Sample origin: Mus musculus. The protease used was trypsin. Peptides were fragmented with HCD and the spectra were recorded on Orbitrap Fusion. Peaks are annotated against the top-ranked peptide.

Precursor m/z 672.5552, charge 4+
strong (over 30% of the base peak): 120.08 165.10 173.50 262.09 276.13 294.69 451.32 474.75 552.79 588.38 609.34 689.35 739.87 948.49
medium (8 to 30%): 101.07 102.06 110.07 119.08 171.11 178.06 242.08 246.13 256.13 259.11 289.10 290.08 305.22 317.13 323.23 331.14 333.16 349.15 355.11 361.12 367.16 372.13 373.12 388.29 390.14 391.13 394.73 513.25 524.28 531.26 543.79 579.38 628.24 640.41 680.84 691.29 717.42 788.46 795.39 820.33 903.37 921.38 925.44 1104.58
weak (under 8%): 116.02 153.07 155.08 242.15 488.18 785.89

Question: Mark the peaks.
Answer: y_1 at 451.32, y_7++ at 552.79, imm(F) at 120.08, y_2 at 588.38, y_8++ at 609.34, y_5++ at 474.75, y_9++ at 689.35, y_10++ at 739.87, y_5 at 948.49, b_2 at 276.13, y_2++ at 294.69, TC[+57.0215] internal at 262.09, y_7 at 1104.58, y_4 at 788.46, y_3 at 717.42, C[+57.0215]Q internal at 289.10, y_6++ at 524.28, y_11-NH3++ at 795.39, b_2-NH3 at 259.11, C[+57.0215]E internal at 290.08, tag ion at 305.22, TC[+57.0215]E-H2O internal at 373.12, C[+57.0215]LG internal at 331.14, imm(Q) at 101.07, b_7 at 820.33, b_5-H2O at 513.25, imm(H) at 110.07, y_9-NH3++ at 680.84, TC[+57.0215]Q internal at 390.14, b_8-H2O at 903.37, GPT internal at 256.13, y_4++ at 394.73, b_8 at 921.38, imm(E) at 102.06, b_5 at 531.26, TC[+57.0215]Q-H2O internal at 372.13, TC[+57.0215]E internal at 391.13, GVC[+57.0215] internal at 317.13, C[+57.0215]AE internal at 361.12, b_3 at 333.16, y_13-H2O++ at 925.44, b_6 at 691.29, LG internal at 171.11, y_7-H2O++ at 543.79, PTC[+57.0215]E internal at 488.18, GP internal at 155.08

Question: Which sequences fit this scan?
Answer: FQGPTC[+57.0215]ETC[+57.0215]QTC[+57.0215]LGVC[+57.0215]AEHK[+304.2071]
Match probability: 0.99

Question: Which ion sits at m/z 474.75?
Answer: The ion observed at m/z 474.75 is y_5++. It represents the last 5 residues (CAEHK), charge 2+.

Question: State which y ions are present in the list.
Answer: y1, y2, y3, y4, y5, y6, y7, y8, y9 and y10.

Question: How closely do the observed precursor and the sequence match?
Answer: Referenced to the computed m/z of 672.5556, the error is -0.6 ppm.